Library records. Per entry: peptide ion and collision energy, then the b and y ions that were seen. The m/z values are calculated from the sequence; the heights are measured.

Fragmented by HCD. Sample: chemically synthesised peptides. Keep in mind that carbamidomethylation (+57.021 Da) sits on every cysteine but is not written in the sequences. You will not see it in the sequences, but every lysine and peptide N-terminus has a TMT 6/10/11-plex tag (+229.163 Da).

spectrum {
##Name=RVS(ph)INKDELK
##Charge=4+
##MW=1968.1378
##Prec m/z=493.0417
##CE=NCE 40
376.28 <100> = y1+
489.36 <48> = y2+
618.40 <36> = y3+
602.87 <33> = y6++
193.64 <30> = b1++
545.85 <26> = y5++
386.27 <18> = b1+
733.43 <17> = y4+
659.41 <12> = y7++
451.25 <8> = b7+++
485.34 <8> = b2+
243.17 <5> = b2++
494.27 <5> = b8+++
326.67 <4> = b3++
}

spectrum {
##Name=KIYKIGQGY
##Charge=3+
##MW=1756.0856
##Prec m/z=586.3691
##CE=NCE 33
610.92 <100> = b4++
294.22 <79> = b1++
350.76 <71> = b2++
432.29 <52> = b3++
667.46 <36> = b5++
695.97 <33> = b6++
760.00 <31> = b7++
182.08 <24> = y1+
239.10 <24> = y2+
1057.59 <24> = y7+
894.52 <21> = y6+
537.27 <17> = y5+
1170.67 <17> = y8+
788.51 <14> = b8++
367.16 <12> = y3+
424.18 <7> = y4+
863.58 <5> = b3+
}

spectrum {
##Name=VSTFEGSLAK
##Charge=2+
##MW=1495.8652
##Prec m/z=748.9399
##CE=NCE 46
329.24 <100> = b1+
416.27 <76> = b2+
376.28 <64> = y1+
517.32 <56> = b3+
447.31 <44> = y2+
793.43 <26> = b5+
850.45 <25> = b6+
664.39 <24> = b4+
704.45 <20> = y5+
937.48 <17> = b7+
560.40 <14> = y3+
647.43 <9> = y4+
833.49 <7> = y6+
980.56 <3> = y7+
1050.57 <3> = b8+
1168.64 <2> = y9+
1081.61 <1> = y8+
}

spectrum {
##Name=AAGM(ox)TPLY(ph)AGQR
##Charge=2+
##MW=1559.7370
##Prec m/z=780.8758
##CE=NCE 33
301.21 <100> = b1+
884.40 <98> = y7+
175.12 <73> = y1+
372.24 <66> = b2+
677.35 <44> = b5+
429.27 <29> = b3+
576.30 <26> = b4+
431.24 <21> = y4+
360.20 <20> = y3+
985.45 <20> = y8+
303.18 <18> = y2+
887.49 <15> = b7+
1260.54 <11> = y11+
674.27 <9> = y5+
1130.52 <9> = b8+
1386.63 <9> = b11+
1189.51 <8> = y10+
1201.55 <6> = b9+
1258.57 <4> = b10+
}

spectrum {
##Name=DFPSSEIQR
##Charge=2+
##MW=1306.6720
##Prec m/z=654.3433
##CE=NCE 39
345.20 <100> = b1+
175.12 <78> = y1+
963.49 <52> = y8+
892.42 <50> = b6+
492.27 <44> = b2+
816.42 <37> = y7+
416.26 <27> = y3+
763.38 <18> = b5+
676.35 <14> = b4+
1005.51 <11> = b7+
1133.57 <11> = b8+
303.18 <10> = y2+
719.37 <7> = y6+
589.32 <5> = b3+
632.34 <5> = y5+
545.30 <3> = y4+
}

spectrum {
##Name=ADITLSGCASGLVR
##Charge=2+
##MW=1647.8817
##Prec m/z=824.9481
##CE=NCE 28
416.23 <100> = b2+
175.12 <42> = y1+
529.32 <30> = b3+
1233.66 <29> = y12+
743.45 <25> = b5+
1120.58 <25> = y11+
301.21 <24> = b1+
630.37 <23> = b4+
819.41 <21> = y8+
906.45 <19> = y9+
1019.53 <18> = y10+
830.48 <13> = b6+
1348.69 <9> = y13+
531.32 <7> = y5+
887.50 <7> = b7+
1047.53 <7> = b8+
274.19 <5> = y2+
}

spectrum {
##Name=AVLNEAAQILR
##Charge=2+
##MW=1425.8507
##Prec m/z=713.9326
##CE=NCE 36
1027.59 <100> = y9+
301.21 <94> = b1+
400.28 <77> = b2+
175.12 <73> = y1+
756.45 <68> = b5+
1126.66 <68> = y10+
1026.58 <67> = b8+
898.52 <63> = b7+
671.42 <58> = y6+
827.48 <57> = b6+
914.51 <54> = y8+
513.36 <42> = b3+
627.40 <40> = b4+
1252.75 <23> = b10+
800.46 <20> = y7+
1139.66 <20> = b9+
401.29 <15> = y3+
600.38 <12> = y5+
288.20 <10> = y2+
529.35 <7> = y4+
}

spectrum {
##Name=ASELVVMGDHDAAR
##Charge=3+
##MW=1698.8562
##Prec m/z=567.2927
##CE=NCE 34
630.37 <100> = b4+
729.43 <84> = b5+
741.33 <58> = y7+
872.37 <50> = y8+
517.28 <44> = b3+
569.28 <35> = y5+
436.69 <30> = y8++
828.50 <28> = b6+
971.44 <23> = y9+
317.19 <17> = y3+
371.17 <17> = y7++
285.14 <16> = y5++
432.22 <13> = y4+
175.12 <11> = y1+
486.22 <11> = y9++
684.31 <8> = y6+
342.66 <5> = y6++
301.21 <3> = b1+
692.34 <3> = b11++
959.54 <3> = b7+
1131.59 <3> = b9+
246.16 <2> = y2+
388.24 <2> = b2+
1070.50 <2> = y10+
634.83 <1> = b10++
727.86 <1> = b12++
1016.56 <1> = b8+
}

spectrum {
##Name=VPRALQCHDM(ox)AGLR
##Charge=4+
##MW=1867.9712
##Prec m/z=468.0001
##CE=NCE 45
447.79 <100> = b6++
175.12 <97> = y1+
329.24 <94> = b1+
416.26 <71> = y4+
291.70 <47> = b3++
527.81 <47> = b7++
383.76 <44> = b5++
345.22 <38> = y3+
327.22 <26> = b4++
436.23 <24> = b9+++
288.20 <12> = y2+
596.33 <12> = b8++
653.85 <9> = b9++
766.51 <6> = b5+
894.57 <6> = b6+
397.89 <3> = b8+++
563.30 <3> = y5+
}

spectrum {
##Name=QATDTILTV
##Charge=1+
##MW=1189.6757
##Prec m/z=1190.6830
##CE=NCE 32
645.34 <100> = b4+
746.39 <96> = b5+
859.47 <87> = b6+
972.56 <62> = b7+
358.23 <38> = b1+
429.27 <30> = b2+
530.31 <20> = b3+
1073.60 <17> = b8+
}